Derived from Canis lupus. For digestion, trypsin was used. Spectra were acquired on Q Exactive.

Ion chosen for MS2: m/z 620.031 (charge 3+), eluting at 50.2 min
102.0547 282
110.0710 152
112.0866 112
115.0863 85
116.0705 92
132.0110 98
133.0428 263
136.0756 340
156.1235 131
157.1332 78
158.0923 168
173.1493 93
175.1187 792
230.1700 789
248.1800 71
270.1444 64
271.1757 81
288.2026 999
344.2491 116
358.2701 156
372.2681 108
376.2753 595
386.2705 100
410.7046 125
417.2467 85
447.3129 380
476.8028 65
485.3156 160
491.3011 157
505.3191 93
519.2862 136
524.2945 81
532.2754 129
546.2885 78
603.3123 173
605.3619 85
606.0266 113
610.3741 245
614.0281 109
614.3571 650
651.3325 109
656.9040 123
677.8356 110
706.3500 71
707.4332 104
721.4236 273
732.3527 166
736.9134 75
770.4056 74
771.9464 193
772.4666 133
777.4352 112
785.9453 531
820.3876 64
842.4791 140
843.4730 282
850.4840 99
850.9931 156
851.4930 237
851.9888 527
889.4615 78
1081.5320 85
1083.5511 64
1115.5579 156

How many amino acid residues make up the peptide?
11 residues long.

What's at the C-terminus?
Arginine (R)

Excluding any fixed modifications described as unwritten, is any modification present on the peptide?
Yes. Present: a TMT 6/10/11-plex tag on the N-terminus and a TMT 6/10/11-plex tag on K2.

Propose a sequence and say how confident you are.
[TMT6plex]-RK[TMT6plex]PELTEEELR
Estimated confidence: firm
Could also be: nothing close

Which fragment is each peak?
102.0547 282 imm(E)
110.0710 152 ?
112.0866 112 imm(R-NH3)
115.0863 85 ?
116.0705 92 ?
132.0110 98 ?
133.0428 263 ?
136.0756 340 ?
156.1235 131 ?
157.1332 78 ?
158.0923 168 y1-NH3
173.1493 93 ?
175.1187 792 y1
230.1700 789 whole tag
248.1800 71 ?
270.1444 64 ?
271.1757 81 y2-NH3
288.2026 999 y2
344.2491 116 ?
358.2701 156 ?
372.2681 108 b2 2+
376.2753 595 ?
386.2705 100 b1
410.7046 125 ?
417.2467 85 y3
447.3129 380 ?
476.8028 65 b4-NH3 2+
485.3156 160 b4 2+
491.3011 157 ?
505.3191 93 ?
519.2862 136 ?
524.2945 81 ?
532.2754 129 ?
546.2885 78 y4
603.3123 173 ?
605.3619 85 ?
606.0266 113 ?
610.3741 245 ?
614.0281 109 p-H2O 3+
614.3571 650 p-NH3 3+
651.3325 109 ?
656.9040 123 b7 2+
677.8356 110 ?
706.3500 71 ?
707.4332 104 ?
721.4236 273 b8 2+
732.3527 166 ?
736.9134 75 y10 2+
770.4056 74 ?
771.9464 193 ?
772.4666 133 ?
777.4352 112 b9-NH3 2+
785.9453 531 b9 2+
820.3876 64 ?
842.4791 140 b10 2+
843.4730 282 ?
850.4840 99 ?
850.9931 156 ?
851.4930 237 ?
851.9888 527 ?
889.4615 78 y7
1081.5320 85 ?
1083.5511 64 ?
1115.5579 156 y9

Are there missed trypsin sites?
The number of missed sites is 1: after R1.

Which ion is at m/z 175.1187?
Peak at m/z 175.1187, assigned y1: the last residue (R), charge 1+.

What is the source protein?
Afamin (AFM, A0A8I3NCZ8), residues 557 to 567.